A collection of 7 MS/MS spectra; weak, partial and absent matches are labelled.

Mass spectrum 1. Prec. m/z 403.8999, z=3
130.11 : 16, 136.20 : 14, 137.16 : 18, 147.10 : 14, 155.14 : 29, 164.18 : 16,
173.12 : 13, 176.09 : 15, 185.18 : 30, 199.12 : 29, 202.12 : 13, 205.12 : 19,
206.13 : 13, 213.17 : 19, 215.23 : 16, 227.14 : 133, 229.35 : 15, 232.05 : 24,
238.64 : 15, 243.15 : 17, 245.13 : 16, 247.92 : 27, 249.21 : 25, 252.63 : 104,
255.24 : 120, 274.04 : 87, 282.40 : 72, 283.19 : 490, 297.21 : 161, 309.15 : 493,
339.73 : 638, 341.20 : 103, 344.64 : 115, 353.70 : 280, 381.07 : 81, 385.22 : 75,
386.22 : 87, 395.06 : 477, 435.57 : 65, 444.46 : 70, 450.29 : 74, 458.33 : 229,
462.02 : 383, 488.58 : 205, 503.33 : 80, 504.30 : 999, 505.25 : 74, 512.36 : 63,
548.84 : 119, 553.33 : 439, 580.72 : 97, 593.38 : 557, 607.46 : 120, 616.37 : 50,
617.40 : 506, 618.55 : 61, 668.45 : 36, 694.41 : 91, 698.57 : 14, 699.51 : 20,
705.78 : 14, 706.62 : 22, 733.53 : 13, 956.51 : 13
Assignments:
mz,ion
155.14,y1 +K[Label:13C(6)15N(2)]
341.20,y2 +W
504.30,y3 +Y
252.63,y3²⁺
617.40,y4 +L
309.15,y4²⁺
548.84,y8²⁺
247.92,b4²⁺
593.38,b5 +V
297.21,b5²⁺
706.62,b6 +L
353.70,b6²⁺
435.57,b7²⁺ +Y
505.25,y3+i
618.55,y4+i
First choice: IK[Label:13C(6)15N(2)]DEVLYWK[Label:13C(6)15N(2)], secure, 99%
Modifications: a heavy SILAC label on K2 and a heavy SILAC label on K9; Calculated mass: 1208.6776 Da

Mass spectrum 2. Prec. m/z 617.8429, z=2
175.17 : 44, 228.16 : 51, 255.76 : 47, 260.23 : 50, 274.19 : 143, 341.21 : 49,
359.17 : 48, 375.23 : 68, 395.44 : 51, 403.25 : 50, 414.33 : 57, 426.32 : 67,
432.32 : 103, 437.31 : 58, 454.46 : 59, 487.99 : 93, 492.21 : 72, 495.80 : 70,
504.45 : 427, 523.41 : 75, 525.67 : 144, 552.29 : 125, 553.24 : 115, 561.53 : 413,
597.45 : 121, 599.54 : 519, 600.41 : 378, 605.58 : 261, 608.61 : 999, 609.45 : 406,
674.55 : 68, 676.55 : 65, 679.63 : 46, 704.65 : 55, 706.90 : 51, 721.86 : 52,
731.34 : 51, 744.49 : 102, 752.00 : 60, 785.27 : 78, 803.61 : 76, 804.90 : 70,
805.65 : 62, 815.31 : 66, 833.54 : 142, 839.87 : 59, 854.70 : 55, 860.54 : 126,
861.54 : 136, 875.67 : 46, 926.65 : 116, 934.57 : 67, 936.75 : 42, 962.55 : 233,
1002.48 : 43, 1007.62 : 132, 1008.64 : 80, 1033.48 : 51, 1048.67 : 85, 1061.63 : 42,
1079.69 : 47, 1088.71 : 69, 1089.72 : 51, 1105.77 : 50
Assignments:
mz,ion
860.54,y8
1007.62,y9 +F
504.45,y9²⁺
228.16,b2 +IN
375.23,b3 +F
674.55,b6 +GNK
1088.71,b10
432.32,b4 or y4
561.53,y5 or y10²⁺
608.61,p-H2O²⁺
1008.64,y9+i
1089.72,b10+i
First choice: INFGNKELTAK, secure, 98%
Modifications: none; Calculated mass: 1233.6717 Da

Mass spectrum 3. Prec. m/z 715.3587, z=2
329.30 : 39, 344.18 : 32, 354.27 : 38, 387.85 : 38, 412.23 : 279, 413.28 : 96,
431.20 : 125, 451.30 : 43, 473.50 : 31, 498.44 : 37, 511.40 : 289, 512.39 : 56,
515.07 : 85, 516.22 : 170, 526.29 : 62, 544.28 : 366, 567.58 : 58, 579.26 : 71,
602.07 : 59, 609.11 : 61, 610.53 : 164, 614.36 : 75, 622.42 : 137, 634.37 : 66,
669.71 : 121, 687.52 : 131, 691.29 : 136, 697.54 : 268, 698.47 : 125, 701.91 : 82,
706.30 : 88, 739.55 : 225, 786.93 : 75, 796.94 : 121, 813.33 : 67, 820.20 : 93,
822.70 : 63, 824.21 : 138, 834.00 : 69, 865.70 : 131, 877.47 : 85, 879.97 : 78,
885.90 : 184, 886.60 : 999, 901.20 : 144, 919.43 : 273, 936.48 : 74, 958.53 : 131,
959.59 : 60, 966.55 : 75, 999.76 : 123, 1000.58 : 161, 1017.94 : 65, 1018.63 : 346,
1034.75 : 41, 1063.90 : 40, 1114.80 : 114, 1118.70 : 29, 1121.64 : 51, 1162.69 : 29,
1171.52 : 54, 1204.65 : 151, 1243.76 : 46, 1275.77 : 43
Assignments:
mz,ion
412.23,y3 +WAK[Label:13C(6)15N(2)]
511.40,y4 +V
610.53,y5 +V
739.55,y6 +E
886.60,y7 +F
999.76,y8 +I
1114.80,y9 +D
1243.76,y10 +E
622.42,y10²⁺
431.20,b4
544.28,b5 +I
691.29,b6 +F
919.43,b8 +EV
1018.63,b9 +V
1204.65,b10 +W
1275.77,b11 +A
526.29,b5-H2O
1000.58,b9-H2O
516.22,a5
706.30,p-H2O²⁺
512.39,y4+i
First choice: DAEDIFEVVWAK[Label:13C(6)15N(2)], secure, 99%
Modifications: a heavy SILAC label on K12; Calculated mass: 1428.7016 Da

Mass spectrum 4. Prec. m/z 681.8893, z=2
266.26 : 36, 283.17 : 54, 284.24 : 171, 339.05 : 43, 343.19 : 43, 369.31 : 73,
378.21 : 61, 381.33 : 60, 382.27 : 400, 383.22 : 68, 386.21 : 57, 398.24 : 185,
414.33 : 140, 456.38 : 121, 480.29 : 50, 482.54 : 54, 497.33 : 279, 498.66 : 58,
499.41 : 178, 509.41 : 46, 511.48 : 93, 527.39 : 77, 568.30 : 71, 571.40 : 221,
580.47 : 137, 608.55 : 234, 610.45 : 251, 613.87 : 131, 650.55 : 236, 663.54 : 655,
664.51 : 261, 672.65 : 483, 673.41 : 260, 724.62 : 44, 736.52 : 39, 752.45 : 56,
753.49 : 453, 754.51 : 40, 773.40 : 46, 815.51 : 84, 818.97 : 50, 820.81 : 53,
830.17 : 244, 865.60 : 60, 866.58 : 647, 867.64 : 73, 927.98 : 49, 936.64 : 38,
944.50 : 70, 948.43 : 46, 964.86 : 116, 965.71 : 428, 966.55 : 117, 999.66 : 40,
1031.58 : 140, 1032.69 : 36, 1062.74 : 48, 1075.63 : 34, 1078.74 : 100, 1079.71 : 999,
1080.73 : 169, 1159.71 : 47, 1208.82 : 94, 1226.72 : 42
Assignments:
mz,ion
511.48,y4
753.49,y6 +NQ
866.58,y7 +I
965.71,y8 +V
1079.71,y9 +N
608.55,y10²⁺ +K[Label:13C(6)15N(2)]
497.33,b4
610.45,b5 +I
724.62,b6 +N
1208.82,b10
736.52,y6-NH3
480.29,b4-NH3
284.24,y2 or b2
398.24,y3 or b3
672.65,p-H2O²⁺
754.51,y6+i
867.64,y7+i
966.55,y8+i
1080.73,y9+i
First choice: FK[Label:13C(6)15N(2)]NVINQINEK[Label:13C(6)15N(2)], uncertain, 50%; else FK[Label:13C(6)15N(2)]NVINQLNEK[Label:13C(6)15N(2)], uncertain, 50%
These differ only by I and L, which have the same mass.

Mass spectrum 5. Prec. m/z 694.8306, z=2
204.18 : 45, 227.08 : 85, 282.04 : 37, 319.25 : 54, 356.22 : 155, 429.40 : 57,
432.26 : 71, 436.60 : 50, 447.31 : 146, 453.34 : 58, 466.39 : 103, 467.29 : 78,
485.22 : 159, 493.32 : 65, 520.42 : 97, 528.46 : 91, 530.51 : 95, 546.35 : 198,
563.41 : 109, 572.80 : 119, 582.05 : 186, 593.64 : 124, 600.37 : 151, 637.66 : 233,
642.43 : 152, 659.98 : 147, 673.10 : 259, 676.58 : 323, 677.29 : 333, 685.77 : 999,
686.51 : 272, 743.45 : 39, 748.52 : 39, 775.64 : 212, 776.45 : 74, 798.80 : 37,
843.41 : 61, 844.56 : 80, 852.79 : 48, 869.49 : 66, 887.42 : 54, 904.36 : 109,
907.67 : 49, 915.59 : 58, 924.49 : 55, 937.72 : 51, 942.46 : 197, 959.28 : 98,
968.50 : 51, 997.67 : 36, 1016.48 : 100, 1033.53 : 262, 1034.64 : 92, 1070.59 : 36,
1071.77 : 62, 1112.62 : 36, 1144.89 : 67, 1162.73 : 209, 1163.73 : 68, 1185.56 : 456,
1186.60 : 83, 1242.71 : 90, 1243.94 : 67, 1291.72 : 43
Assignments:
mz,ion
204.18,y2 +GK
319.25,y3 +D
447.31,y4 +K
546.35,y5 +V
775.64,y7 +TQ
1033.53,y9 +EE
1162.73,y10 +E
582.05,y10²⁺
1291.72,y11 +E
227.08,b2 +PE
356.22,b3 +E
485.22,b4 +E
843.41,b7 +ETQ
942.46,b8 +V
1070.59,b9 +K
1185.56,b10 +D
1242.71,b11 +G
429.40,y4-H2O
887.42,y8-NH3
1016.48,y9-NH3
572.80,y10-H2O²⁺
924.49,b8-H2O
685.77,p-H2O²⁺
776.45,y7+i
1034.64,y9+i
1163.73,y10+i
1186.60,b10+i
First choice: PEEEETQVKDGK, secure, 99%
Modifications: none; Calculated mass: 1387.6467 Da

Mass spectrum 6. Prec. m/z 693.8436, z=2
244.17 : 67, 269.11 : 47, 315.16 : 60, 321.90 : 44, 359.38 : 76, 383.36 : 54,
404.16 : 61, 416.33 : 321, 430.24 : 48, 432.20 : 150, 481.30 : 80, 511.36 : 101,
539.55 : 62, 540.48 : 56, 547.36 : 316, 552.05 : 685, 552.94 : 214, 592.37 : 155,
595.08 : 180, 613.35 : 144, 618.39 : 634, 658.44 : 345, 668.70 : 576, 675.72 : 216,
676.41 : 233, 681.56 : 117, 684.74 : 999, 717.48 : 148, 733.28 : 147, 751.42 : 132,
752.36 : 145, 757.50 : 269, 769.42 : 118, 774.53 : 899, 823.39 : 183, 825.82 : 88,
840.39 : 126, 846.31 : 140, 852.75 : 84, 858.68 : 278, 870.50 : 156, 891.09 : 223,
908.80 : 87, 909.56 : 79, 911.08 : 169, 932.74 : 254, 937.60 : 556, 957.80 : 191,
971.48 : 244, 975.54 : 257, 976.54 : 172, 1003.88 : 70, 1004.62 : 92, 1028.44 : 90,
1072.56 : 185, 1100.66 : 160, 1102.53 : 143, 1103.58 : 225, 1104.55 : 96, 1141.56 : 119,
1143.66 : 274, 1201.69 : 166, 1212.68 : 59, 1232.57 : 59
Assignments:
mz,ion
359.38,y3 +LAR
416.33,y4 +G
547.36,y5 +M
618.39,y6 +A
717.48,y7 +V
774.53,y8 +G
937.60,y9 +Y
1100.66,y10 +Y
1201.69,y11 +T
613.35,b5
769.42,b7 +GV
840.39,b8 +A
971.48,b9 +M
1028.44,b10 +G
1141.56,b11 +L
1212.68,b12 +A
757.50,y8-NH3
269.11,b3-H2O
432.20,b4-H2O
751.42,b7-H2O
684.74,p-H2O²⁺
First choice: [Carbamidomethyl]-GATYYGVAMGLAR, uncertain, 55%

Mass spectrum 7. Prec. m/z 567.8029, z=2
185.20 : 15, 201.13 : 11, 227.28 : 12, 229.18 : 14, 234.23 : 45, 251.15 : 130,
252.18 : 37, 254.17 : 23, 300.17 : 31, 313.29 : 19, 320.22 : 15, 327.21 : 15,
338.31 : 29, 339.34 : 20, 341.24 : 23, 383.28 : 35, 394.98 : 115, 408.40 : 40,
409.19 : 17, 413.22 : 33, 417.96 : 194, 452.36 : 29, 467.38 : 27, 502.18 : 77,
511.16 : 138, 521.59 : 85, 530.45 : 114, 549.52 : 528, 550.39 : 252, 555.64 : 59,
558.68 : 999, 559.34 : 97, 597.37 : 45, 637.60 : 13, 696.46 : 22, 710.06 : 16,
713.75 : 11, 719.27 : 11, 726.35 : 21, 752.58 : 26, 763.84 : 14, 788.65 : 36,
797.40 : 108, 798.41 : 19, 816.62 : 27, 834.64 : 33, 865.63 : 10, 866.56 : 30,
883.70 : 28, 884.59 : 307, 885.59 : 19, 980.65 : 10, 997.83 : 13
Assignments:
mz,ion
383.28,y4
597.37,y6 +VD
696.46,y7 +V
797.40,y8 +T
884.59,y9 +S
511.16,y10²⁺ +H
251.15,b2 +IH
338.31,b3 +S
752.58,b7
234.23,b2-NH3
558.68,p-H2O²⁺
798.41,y8+i
885.59,y9+i
First choice: IHSTVVDNGGK[Label:13C(6)15N(2)], secure, 99%
Modifications: a heavy SILAC label on K11; Calculated mass: 1133.5920 Da

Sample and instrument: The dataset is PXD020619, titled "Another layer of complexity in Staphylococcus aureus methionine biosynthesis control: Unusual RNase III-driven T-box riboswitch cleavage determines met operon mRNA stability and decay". Derived from Staphylococcus aureus subsp. aureus str. Newman. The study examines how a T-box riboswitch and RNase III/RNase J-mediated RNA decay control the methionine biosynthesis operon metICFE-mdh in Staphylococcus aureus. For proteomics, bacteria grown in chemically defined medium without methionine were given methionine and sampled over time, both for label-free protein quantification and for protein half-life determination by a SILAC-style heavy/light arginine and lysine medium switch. enzyme=trypsin. Fragment masses are of low resolution, good to about 0.5 m/z.